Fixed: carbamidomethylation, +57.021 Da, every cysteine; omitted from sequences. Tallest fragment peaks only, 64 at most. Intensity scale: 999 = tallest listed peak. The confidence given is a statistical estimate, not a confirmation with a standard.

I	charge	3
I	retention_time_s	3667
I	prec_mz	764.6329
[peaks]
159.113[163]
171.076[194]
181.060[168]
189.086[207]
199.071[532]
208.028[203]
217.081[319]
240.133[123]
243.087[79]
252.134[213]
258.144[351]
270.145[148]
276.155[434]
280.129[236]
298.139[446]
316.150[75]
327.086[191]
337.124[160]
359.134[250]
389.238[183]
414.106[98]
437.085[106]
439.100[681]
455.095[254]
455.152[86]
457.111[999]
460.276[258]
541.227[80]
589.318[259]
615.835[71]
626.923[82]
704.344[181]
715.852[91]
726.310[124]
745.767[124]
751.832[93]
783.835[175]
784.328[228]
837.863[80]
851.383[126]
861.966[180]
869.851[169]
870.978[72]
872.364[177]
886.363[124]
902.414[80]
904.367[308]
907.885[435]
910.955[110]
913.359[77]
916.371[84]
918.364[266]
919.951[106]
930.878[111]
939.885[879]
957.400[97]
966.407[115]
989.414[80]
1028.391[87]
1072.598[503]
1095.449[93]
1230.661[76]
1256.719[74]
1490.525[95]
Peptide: ESVAS[Phospho]GDDRAEEDM[Oxidation]DEALEK (confidence 50%); or ESVAS[Phospho]GDDRAEEDM[Oxidation]DEAIEK (confidence 50%)
The sequence fits with Ile and with Leu.
Explained peaks, assuming the first: 189.086 a2, 199.071 b2-H2O, 217.081 b2, 258.144 y2-H2O, 276.155 y2, 298.139 b3-H2O, 316.150 b3, 389.238 y3, 460.276 y4, 589.318 y5, 704.344 y6, 751.832 y13-CH4SO++, 783.835 y13++, 851.383 y7, 869.851 y15++, 902.414 y8-CH4SO, 904.367 y16-H3PO4++, 939.885 y17-H3PO4++, 966.407 y8, 989.414 y18-H3PO4++, 1095.449 y9

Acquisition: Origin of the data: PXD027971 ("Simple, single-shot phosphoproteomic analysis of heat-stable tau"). Organisms in this study: Macaca mulatta and Rattus norvegicus. The sample: material: dorsolateral prefrontal cortex; time: 15.5 years of age; age group: young; extract: heat-stable fraction, TiO2 phosphopeptide enrichment. Proteolysis was carried out with trypsin. Mass spectrometer: Q Exactive.